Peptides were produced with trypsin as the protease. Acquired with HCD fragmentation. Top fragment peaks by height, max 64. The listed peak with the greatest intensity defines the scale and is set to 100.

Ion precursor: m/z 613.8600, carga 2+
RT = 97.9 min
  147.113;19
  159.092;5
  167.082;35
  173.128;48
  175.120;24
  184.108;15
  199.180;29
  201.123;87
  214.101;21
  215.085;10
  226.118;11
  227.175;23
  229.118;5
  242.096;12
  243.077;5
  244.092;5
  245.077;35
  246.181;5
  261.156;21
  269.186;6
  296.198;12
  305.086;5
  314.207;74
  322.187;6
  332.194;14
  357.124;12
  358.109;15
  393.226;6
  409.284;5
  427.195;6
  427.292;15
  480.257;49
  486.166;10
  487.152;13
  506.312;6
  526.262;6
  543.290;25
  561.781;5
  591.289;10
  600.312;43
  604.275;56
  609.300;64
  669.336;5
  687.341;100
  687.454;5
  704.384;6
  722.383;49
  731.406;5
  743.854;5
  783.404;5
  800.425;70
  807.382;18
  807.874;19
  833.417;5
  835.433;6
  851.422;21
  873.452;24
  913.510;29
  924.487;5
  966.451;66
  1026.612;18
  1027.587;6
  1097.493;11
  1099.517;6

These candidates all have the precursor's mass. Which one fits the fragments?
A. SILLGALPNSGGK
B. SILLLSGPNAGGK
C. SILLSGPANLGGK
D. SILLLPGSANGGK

SILLLSGPNAGGK, candidate B.

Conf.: almost certain
Assignments: y8 687.341, b2 201.123, b3 314.207, y9 800.425, a2 173.128, y7 600.312, y10 913.510, internal IL-CO 199.180, y6 543.290, internal IL 227.175, y3 261.156, y1 147.113, b4 427.292, y4 332.194, b3-H2O 296.198, y6-NH3 526.262, b4-H2O 409.284, y9-NH3 783.404, y8-H2O 669.336
Further peaks fit a co-eluting peptide: QMDELESAFR, 2+, precursor 613.28. Ions: y1 175.120, y2 322.187, y3 393.226, y4 480.257, y5 609.300, y6 722.383, y7 851.422, y8 966.451, y9 1097.493